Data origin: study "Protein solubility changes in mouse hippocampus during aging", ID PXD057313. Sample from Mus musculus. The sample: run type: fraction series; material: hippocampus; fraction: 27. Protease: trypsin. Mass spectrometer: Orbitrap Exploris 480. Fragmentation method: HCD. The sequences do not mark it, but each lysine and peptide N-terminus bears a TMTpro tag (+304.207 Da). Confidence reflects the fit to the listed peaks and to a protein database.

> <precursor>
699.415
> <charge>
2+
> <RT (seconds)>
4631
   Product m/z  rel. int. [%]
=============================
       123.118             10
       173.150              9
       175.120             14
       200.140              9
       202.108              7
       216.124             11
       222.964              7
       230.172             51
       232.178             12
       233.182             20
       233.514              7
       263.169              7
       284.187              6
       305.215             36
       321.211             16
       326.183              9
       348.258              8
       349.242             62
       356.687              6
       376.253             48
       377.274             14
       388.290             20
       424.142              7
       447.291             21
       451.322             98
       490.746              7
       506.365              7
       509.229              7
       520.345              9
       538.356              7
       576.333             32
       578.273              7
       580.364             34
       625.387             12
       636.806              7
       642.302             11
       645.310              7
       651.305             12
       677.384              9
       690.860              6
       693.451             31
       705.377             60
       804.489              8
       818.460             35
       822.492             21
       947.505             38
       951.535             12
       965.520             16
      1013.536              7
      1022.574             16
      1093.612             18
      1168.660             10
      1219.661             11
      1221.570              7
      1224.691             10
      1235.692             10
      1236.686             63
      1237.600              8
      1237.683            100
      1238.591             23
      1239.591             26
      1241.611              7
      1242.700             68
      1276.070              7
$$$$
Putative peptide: AAEELEK [moderate, 70%]
Peak labels: whole tag (305.215); a1 (348.258); b1 (376.253); b2 (447.291); y1 (451.322); b3 (576.333); y2 (580.364); a4 (677.384); y3 (693.451); b4 (705.377); y4-H2O (804.489); b5 (818.460); y4 (822.492); b6 (947.505); y5 (951.535); y6 (1022.574)